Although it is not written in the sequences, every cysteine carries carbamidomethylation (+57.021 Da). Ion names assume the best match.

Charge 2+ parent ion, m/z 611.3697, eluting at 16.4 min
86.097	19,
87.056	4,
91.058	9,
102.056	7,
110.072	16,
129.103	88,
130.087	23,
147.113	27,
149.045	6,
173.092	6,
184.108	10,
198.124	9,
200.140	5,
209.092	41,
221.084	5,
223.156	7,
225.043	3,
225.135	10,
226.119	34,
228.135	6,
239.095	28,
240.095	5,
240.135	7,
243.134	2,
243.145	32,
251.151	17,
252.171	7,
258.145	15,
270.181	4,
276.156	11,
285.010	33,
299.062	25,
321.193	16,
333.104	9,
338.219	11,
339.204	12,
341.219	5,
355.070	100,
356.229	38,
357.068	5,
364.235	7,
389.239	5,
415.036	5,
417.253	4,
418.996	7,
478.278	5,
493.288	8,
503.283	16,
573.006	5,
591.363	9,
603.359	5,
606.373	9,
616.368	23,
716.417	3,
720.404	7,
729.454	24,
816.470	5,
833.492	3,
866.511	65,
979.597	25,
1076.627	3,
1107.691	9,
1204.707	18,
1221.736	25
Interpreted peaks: 147.113 = y1 +K | 276.156 = y2 +E | 389.239 = y3 +L | 503.283 = y4 +N | 616.368 = y5 +I | 729.454 = y6 +I | 866.511 = y7 +H | 979.597 = y8 +I | 1107.691 = y9 +K | 243.145 = b2 +NK | 356.229 = b3 +I | 493.288 = b4 +H | 606.373 = b5 +I | 417.253 = b7++ +IN | 129.103 = y1-H2O | 130.087 = y1-NH3 | 258.145 = y2-H2O | 225.135 = b2-H2O | 226.119 = b2-NH3 | 338.219 = b3-H2O | 339.204 = b3-NH3 | 816.470 = b7-NH3 | 87.056 = a1 | 1221.736 = prec | 200.140 = int IN-CO | 223.156 = int IH-CO | 228.135 = int IN | 243.134 = int LE | 251.151 = int IH | 341.219 = int IIN | 364.235 = int IHI | 478.278 = int HIIN | 86.097 = L/I immonium | 102.056 = E immonium | 110.072 = H immonium
Leading candidate: NKIHIINLEK, probability 99%
Chemical formula: C55H96N16O15
Calculated mass: 1220.7241 Da
Explained intensity: 61%
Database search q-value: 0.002
From protein: Small ribosomal subunit protein uS2 (rpsB, O82850)
Location: 36-45
Protein's organism: Pseudomonas aeruginosa
Stretches of unproven order: none

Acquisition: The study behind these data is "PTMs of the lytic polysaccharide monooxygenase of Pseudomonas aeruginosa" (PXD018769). The biological source of the sample is Pseudomonas aeruginosa. CbpD digested in solution with trypsin or chymotrypsin; peptides desalted on C18 ZipTips in 0.1% TFA; nano HPLC coupled to Q Exactive orbitrap. Recorded for this sample: material: purified CbpD protein. Digestion of the proteins employed trypsin. What were the spectra measured on? Q Exactive.